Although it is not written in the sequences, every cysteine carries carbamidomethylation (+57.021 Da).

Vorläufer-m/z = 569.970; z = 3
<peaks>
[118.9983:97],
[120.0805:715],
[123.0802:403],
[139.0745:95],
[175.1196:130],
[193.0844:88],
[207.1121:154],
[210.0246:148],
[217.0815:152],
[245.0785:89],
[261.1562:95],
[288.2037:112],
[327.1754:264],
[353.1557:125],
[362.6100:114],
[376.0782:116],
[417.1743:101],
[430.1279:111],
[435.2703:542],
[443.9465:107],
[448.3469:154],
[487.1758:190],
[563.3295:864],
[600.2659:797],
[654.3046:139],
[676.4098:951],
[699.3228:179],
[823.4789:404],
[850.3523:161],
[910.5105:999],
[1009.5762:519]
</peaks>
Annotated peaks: y1 +R at 175.1196; y2 +I at 288.2037; y3 +F at 435.2703; y4 +Q at 563.3295; y5 +L at 676.4098; y6 +F at 823.4789; y7 +S at 910.5105; y8 +V at 1009.5762; b2 +DE at 245.0785; b4 +QN at 487.1758; b5 +L at 600.2659; b6 +V at 699.3228; a2 at 217.0815; immonium F at 120.0805
Candidates:
- DEQNLVVSFLQFIR - probable
Molecular formula: C78H122N20O23
Matched intensity: 73%
Backbone bonds with an ion: 11 of 13
Protein's organism: Caenorhabditis elegans
Order not fixed by the main ion series: D1-E2, Q3-N4

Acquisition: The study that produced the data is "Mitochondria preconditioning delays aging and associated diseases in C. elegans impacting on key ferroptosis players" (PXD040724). The material is from Caenorhabditis elegans. Sample conditions: material: whole worms; extract: tryptic digest of worm lysate. Cleavage enzyme: trypsin. Acquired on Q Exactive.